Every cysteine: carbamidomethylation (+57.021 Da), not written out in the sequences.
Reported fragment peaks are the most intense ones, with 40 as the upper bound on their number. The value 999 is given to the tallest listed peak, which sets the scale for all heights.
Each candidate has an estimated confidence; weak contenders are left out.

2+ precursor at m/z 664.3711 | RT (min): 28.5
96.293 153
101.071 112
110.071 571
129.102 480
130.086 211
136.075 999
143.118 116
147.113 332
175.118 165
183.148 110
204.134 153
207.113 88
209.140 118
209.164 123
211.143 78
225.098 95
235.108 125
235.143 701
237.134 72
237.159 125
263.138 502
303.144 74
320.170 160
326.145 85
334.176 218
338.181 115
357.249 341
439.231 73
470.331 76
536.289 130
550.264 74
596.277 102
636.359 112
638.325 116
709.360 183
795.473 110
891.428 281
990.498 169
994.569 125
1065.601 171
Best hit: VYAAQSTHLPLK
How sure: high, 99%
Modifications: none
Elemental formula: C61H98N16O17
Theoretical neutral mass: 1326.7296 Da
Mass error: -1.5 ppm
Share of listed intensity explained: 68%
Backbone bonds with an ion: 6 of 11
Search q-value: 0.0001
From protein: Protein translocase subunit SecY (secY, P0AGA4)
Protein positions: 257-268
Observed mass: 1326.728 Da
Order not fixed by the main ion series: V1-Y2, A4-Q5, S6-H8, P10-L11
Annotated peaks:
* 101.071 = Imm-Q
* 110.071 = Imm-H
* 129.102 = y1-18
* 130.086 = y1-17
* 136.075 = Imm-Y
* 147.113 = y1
* 183.148 = int(LP-28)
* 207.113 = int(YA-28)
* 211.143 = int(LP)
* 235.108 = int(YA)
* 235.143 = a2
* 263.138 = b2
* 326.145 = int(STH)
* 334.176 = b3
* 357.249 = y3
* 439.231 = int(STHL)
* 470.331 = y4
* 795.473 = y7
* 994.569 = y9
* 1065.601 = y10

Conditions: The biological source of the sample is Escherichia coli. Proteins were digested with trypsin. The spectra come from Q Exactive, and fragmentation was by HCD.